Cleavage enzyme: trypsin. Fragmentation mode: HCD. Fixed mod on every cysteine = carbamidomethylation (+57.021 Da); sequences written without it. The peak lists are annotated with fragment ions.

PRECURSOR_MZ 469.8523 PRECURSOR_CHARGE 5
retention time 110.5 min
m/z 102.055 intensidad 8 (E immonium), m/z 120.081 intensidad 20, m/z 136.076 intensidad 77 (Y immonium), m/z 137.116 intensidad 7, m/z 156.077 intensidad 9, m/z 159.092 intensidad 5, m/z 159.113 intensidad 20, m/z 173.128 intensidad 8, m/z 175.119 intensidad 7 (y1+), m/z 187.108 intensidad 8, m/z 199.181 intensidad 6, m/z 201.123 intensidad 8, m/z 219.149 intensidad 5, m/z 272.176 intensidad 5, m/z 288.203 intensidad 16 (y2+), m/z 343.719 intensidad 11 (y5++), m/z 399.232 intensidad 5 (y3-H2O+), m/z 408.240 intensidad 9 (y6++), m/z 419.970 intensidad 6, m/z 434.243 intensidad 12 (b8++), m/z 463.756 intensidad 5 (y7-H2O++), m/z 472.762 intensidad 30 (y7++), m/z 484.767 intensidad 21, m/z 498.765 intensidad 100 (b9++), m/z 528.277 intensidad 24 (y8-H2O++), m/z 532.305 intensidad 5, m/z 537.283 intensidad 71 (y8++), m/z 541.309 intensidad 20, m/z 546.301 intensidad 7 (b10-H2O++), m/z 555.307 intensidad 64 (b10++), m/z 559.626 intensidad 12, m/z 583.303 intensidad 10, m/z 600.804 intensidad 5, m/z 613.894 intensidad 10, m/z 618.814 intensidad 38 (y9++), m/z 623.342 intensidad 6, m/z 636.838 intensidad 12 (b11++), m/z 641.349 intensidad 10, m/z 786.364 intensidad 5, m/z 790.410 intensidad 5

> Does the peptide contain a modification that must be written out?
No, there is none to report.

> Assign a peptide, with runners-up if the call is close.
GREPTRVAELYEEELRELR - 0.99

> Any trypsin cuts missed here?
Cleavage did not occur after R2, R6 and R16; the total is 3.

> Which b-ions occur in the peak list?
b8, b9, b10 and b11.